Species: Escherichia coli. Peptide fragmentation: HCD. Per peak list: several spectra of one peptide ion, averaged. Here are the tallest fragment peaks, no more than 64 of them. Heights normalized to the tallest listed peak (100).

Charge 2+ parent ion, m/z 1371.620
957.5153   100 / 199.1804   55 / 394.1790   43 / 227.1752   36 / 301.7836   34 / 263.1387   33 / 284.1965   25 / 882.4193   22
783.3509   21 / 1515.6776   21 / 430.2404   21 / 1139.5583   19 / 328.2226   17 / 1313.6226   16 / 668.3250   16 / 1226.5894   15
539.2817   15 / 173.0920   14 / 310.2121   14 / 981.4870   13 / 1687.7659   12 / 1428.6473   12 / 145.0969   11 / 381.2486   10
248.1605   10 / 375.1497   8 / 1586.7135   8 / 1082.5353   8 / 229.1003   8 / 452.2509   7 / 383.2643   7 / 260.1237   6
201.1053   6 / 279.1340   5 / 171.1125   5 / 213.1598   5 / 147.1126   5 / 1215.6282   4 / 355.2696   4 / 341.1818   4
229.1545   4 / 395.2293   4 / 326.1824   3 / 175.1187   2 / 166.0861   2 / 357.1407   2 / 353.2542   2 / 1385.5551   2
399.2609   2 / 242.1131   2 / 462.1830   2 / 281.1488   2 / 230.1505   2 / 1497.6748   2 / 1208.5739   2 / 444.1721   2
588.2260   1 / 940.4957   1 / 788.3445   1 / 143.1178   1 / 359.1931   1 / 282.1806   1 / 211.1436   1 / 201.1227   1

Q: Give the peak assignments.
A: 147.1126 [y(1)]; 201.1227 [internal TV]; 213.1598 [internal VI]; 230.1505 [y(2)-H2O]; 248.1605 [y(2)]; 394.1790 [internal VIT[+79.9663]]; 395.2293 [y(3)]; 452.2509 [y(4)]; 539.2817 [y(5)]; 668.3250 [y(6)]; 783.3509 [y(7)]; 882.4193 [y(8)]; 981.4870 [y(9)]; 1082.5353 [y(10)]; 1139.5583 [y(11)]; 1208.5739 [y(12)-H2O]; 1226.5894 [y(12)]; 1313.6226 [y(13)]; 1428.6473 [y(14)]; 1497.6748 [y(15)-H2O]; 1515.6776 [y(15)]; 1586.7135 [y(16)]

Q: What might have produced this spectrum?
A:
1. AMEFGARVIT[+79.9663]ASDSSGTVVDESGFTK (0.98)